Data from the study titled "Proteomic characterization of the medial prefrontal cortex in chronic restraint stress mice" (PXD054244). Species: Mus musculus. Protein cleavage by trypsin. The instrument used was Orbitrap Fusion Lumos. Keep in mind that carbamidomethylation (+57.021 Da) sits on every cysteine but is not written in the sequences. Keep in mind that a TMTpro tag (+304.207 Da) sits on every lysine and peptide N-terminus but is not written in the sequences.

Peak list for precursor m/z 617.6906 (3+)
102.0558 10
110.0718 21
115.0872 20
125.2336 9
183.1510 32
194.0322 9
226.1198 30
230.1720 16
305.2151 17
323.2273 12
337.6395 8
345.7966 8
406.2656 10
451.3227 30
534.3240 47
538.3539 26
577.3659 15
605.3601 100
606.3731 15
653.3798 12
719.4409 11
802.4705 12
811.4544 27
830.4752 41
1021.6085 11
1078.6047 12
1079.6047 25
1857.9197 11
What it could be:
* TQAPQPLGTDSK - 99%
Modifications: only the fixed ones | Chemical formula: C68[13C]14H137N17[15N]4O26 | Share of listed intensity explained: 60% | Backbone bonds with an ion: 8 of 11 | Source protein: Microtubule-associated serine/threonine-protein kinase 1 (Mast1, Q9R1L5) | Location: 1448-1459 | Species: Mus musculus | Precursor neutral mass: 1850.050 Da | Order taken from the database: P4-Q5, P6-L7, G8-T9
Fragment ions: [(226.1198, "internal-PQ"), (305.2151, "tag ion"), (406.2656, "b1"), (451.3227, "y1"), (534.3240, "b2"), (538.3539, "y2"), (577.3659, "a3"), (605.3601, "b3"), (653.3798, "y3"), (811.4544, "y5"), (830.4752, "b5")]